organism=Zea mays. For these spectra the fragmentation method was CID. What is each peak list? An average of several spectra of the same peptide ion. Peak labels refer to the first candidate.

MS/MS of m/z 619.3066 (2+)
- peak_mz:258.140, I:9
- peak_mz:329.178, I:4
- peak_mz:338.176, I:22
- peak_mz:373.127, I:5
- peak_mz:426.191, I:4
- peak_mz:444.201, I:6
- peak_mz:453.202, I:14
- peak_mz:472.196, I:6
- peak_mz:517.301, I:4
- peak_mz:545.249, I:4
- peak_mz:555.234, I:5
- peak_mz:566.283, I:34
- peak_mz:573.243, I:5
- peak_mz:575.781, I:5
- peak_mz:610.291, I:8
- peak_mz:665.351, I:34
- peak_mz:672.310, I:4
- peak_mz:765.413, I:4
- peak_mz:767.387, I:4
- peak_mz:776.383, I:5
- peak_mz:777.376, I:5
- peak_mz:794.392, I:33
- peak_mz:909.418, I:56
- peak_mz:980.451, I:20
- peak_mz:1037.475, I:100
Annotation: y2 +YR (338.176); y3 +D (453.202); y4 +L (566.283); y5 +V (665.351); y6 +E (794.392); y7 +D (909.418); y8 +A (980.451); y9 +G (1037.475); y10++ +L (575.781); b3 +SLG (258.140); b4 +A (329.178); b5 +D (444.201); b6 +E (573.243); b7 +V (672.310); y6-H2O (776.383); b5-H2O (426.191); b6-H2O (555.234); b8-H2O (767.387); a6 (545.249); prec-H2O++ (610.291); internal-GADE (373.127)
Top candidate: SLGADEVLDYR, 99%
Mods: none | Chemical formula: C53H84N14O20 | Cleavages seen: 9 of 10 | Residues the ladder does not order: Y10-R11